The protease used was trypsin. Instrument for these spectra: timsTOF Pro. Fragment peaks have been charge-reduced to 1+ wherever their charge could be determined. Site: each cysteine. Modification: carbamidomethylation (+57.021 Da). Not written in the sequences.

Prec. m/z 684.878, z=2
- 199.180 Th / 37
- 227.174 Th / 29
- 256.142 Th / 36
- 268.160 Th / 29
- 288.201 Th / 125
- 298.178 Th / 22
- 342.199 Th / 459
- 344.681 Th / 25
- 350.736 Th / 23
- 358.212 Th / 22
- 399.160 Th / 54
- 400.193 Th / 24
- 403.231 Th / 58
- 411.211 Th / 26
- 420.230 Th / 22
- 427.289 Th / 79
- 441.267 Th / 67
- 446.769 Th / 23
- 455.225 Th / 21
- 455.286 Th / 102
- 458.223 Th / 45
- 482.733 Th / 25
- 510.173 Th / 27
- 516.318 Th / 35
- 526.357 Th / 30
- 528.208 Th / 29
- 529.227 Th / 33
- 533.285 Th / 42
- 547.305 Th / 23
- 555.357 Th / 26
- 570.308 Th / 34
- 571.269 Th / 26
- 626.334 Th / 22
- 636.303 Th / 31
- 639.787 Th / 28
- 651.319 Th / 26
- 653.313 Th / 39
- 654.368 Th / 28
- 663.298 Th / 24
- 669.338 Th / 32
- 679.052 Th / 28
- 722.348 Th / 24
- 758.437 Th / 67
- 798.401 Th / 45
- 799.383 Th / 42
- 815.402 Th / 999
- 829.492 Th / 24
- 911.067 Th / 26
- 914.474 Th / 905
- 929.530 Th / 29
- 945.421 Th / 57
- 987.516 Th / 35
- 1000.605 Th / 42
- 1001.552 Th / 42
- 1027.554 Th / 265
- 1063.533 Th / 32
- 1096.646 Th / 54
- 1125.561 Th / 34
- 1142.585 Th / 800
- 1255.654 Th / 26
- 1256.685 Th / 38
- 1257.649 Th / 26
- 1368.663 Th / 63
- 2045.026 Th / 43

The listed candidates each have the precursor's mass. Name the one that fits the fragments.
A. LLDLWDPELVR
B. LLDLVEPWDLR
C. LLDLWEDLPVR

B

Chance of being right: 0.99
Matched peaks: 199.18 = a2, 227.17 = b2, 288.20 = y2, 342.20 = b3, 403.23 = y3, 427.29 = a4, 441.27 = int LDLV, 455.29 = b4, 528.21 = int EPWD, 669.34 = y5-NH3, 815.40 = y6, 914.47 = y7, 1027.55 = y8, 1063.53 = b9-H2O, 1125.56 = y9-NH3, 1142.59 = y9, 1255.65 = y10